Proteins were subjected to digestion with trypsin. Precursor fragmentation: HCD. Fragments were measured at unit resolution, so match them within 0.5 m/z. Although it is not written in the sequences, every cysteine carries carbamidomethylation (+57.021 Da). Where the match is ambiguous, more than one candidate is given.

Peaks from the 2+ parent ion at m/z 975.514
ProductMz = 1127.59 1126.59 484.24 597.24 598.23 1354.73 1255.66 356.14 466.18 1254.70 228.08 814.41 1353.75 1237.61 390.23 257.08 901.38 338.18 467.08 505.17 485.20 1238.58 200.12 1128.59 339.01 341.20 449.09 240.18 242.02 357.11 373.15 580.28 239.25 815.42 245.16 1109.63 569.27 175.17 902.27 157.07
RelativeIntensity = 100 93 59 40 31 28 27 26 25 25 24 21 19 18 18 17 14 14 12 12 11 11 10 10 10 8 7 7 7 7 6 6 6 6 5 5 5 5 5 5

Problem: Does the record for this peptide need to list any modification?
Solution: Yes, it has formylation on the N-terminus.

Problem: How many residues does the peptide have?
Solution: 17 residues long.

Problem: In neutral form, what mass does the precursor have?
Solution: First m/z − 1.00728, then × 2: 1949.013 Da.

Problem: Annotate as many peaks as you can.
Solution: y1 = 175.17, y3 = 390.23, y4 = 505.17, y7 = 814.41, y8 = 901.38, y10 = 1126.59, y11 = 1254.70, y12 = 1353.75, b2 = 228.08, b3 = 356.14, b4 = 484.24, b5 = 597.24, y3-NH3 = 373.15, y10-NH3 = 1109.63, y11-NH3 = 1237.61, b3-H2O = 338.18, b4-H2O = 466.18, b5-NH3 = 580.28, a2 = 200.12, a5 = 569.27, b3 isotope = 357.11, b4 isotope = 485.20, y7 isotope = 815.42, y8 isotope = 902.27, y11-NH3 isotope = 1238.58

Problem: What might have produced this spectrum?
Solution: (+27.99)-QAQQIVQPQSPLVDSQR
P(correct): 85%
Alternative assignments: another sequence or form 15%

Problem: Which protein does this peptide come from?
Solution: Fibronectin (FN1, A0A8D1VDG8), residues 32 to 48 (other genes whose proteins hold it: 10).

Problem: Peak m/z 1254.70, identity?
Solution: The peak at m/z 1254.70 is the ion y11, which here means the last 11 residues (QPQSPLVDSQR), charge 1+.

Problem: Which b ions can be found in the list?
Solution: b2, b3, b4 and b5.